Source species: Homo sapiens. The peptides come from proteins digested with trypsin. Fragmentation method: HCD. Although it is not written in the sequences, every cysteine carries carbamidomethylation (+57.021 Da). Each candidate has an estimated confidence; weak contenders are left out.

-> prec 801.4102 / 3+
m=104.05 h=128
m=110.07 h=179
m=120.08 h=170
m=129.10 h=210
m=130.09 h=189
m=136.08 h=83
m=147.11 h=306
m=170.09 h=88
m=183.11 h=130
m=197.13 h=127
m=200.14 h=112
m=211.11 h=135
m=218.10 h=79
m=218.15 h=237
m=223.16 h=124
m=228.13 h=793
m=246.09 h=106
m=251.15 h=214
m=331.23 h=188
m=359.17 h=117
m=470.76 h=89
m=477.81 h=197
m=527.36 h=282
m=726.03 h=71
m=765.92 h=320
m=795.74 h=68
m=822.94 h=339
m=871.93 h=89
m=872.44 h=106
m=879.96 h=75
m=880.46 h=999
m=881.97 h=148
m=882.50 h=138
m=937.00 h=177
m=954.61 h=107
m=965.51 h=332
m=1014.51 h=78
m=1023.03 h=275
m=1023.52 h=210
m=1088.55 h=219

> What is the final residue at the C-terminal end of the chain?
K (lysine).

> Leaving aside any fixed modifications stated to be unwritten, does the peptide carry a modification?
Yes. Modification(s): deamidation on N7.

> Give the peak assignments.
147.11 y1, 218.15 y2, 331.23 y3, 527.36 y5, 954.61 y9, 477.81 y9++, 765.92 y15++, 822.94 y16++, 880.46 y17++, 937.00 y18++, 965.51 y19++, 228.13 b2, 359.17 b3, 129.10 y1-H2O, 130.09 y1-NH3, 871.93 y17-NH3++, 211.11 b2-NH3, 200.14 a2, 795.74 prec-NH3+++, 197.13 int PV, 218.10 int NM-CO, 246.09 int NM, 104.05 Imm-M, 872.44 y17-NH3++ isotope

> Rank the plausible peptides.
* INMNGIN(deam)NSSGMVDARSIPVLAK [85%]
* INMNGINN(deam)SSGMVDARSIPVLAK [10%]
The site of the modification is ambiguous.

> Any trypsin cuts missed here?
1, on the C-terminal side of R16.